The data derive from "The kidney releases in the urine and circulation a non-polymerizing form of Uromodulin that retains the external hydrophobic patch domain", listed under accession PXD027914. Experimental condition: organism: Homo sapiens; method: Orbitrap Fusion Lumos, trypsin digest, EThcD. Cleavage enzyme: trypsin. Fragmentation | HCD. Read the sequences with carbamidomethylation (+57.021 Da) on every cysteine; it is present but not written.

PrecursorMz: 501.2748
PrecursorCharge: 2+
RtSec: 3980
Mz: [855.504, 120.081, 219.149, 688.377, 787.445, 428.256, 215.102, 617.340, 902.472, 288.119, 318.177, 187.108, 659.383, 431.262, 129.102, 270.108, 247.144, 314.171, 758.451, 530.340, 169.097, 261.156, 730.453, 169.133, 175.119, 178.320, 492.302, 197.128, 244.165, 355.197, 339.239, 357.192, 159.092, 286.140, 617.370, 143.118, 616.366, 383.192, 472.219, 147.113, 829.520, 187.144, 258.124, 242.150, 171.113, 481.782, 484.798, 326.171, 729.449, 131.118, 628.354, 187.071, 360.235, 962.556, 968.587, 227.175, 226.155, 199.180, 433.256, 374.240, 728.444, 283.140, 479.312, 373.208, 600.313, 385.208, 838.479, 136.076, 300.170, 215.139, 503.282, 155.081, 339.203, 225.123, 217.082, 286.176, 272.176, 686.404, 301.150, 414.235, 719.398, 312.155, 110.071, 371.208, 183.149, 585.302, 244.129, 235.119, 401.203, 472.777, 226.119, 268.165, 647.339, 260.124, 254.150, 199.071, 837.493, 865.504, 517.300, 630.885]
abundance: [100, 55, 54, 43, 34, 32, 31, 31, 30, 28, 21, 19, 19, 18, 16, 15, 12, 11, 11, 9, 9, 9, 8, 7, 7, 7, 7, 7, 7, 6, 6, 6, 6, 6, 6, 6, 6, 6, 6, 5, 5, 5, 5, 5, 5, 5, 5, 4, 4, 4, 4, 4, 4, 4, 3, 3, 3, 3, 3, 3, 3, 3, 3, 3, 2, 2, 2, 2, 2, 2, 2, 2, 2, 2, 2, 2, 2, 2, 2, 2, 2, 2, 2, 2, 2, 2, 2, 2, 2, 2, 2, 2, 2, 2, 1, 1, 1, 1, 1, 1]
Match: VDVAWLGNK (99%)
Elemental formula: C46H72N12O13 | Error: +0.9 ppm | Explained intensity: 35% | Bond coverage: 8 of 8 | Measured neutral mass: 1000.535 Da | Residues the ladder does not order: none
Fragment ions:
y1-H2O: 129.102
y1: 147.113
immonium W: 159.092
a2: 187.108
b2: 215.102
y2-NH3: 244.129
y2: 261.156
DVA internal: 286.140
a3: 286.176
y3-NH3: 301.150
b3: 314.171
y3: 318.177
VAW internal: 357.192
AWL internal: 371.208
b4: 385.208
y4-NH3: 414.235
y4: 431.262
DVAW internal: 472.219
y5-NH3: 600.313
y5: 617.340
y6: 688.377
y7: 787.445
y8: 902.472
Likely co-fragmented peptide: FVADTLPVEVAGKR (3+), giving y1 175.119, b2 247.144, y3 360.235, y5 530.340, b6 647.339, y6 659.383, y7 758.451, y8 855.504, y9 968.587